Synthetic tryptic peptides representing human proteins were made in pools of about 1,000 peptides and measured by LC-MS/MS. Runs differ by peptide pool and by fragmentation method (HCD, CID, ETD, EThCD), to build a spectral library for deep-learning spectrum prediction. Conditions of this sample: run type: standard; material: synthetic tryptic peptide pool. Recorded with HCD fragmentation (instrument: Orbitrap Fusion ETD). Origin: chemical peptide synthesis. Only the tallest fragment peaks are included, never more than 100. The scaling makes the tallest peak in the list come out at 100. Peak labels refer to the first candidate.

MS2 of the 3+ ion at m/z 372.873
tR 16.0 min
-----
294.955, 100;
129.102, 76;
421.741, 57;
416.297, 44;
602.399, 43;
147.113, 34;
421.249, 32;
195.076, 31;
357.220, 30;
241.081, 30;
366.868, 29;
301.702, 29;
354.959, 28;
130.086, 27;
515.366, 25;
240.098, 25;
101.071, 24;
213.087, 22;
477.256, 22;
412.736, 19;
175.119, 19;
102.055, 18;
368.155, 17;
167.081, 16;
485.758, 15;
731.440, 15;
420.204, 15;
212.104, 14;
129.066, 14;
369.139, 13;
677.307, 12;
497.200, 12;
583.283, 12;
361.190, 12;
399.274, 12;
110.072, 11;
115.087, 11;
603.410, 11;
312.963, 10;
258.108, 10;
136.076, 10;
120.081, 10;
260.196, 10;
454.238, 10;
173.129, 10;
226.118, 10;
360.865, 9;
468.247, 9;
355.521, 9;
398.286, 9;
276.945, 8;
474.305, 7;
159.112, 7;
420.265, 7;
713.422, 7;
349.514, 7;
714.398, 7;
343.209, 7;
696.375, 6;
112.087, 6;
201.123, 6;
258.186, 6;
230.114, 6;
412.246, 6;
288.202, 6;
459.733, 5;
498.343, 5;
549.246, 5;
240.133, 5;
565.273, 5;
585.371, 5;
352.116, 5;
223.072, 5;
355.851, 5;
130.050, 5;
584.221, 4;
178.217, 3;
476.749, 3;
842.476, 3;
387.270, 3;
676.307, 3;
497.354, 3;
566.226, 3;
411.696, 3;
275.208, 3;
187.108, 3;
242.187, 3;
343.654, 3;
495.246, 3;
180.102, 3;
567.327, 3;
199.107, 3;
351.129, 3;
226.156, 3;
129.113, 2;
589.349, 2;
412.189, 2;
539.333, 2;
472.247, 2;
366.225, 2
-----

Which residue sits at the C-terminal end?
K, lysine.

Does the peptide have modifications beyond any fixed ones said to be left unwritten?
No, nothing to report.

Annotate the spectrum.
y1 +K	147.113
y2 +L	260.196
y3 +R	416.297
y4 +V	515.366
y4^2+	258.186
y5 +S	602.399
y5^2+	301.702
y6 +E	731.440
y6^2+	366.225
b2 +QE	258.108
y1-18	129.102
y1-17	130.086
y2-18	242.187
y3-18	398.286
y3-17	399.274
y4-18	497.354
y4-17	498.343
y5-17	585.371
y6-18^2+	357.220
y7-17	842.476
y7-18^2+	421.249
y7-17^2+	421.741
b2-18	240.098
b2-17	241.081
b3-18	368.155
b3-17	369.139
b4-18	497.200
b7-18^2+	420.204
b8-18^2+	476.749
a1	101.071
a2	230.114
precursor-18^3+	366.868
internal SV-28	159.112
internal SV	187.108
internal SVR	343.209
internal ESVR	472.247
E immonium	102.055
R-17 immonium	112.087
R immonium	129.113
y5 iso1	603.410

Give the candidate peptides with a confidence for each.
QEQESVRLK
Probability: 0.99

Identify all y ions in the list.
y1, y2, y3, y4, y5 and y6.

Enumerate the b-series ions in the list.
b2.

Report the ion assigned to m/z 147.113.
The identity of the m/z 147.113 peak is y1: the last residue (K), charge 1+.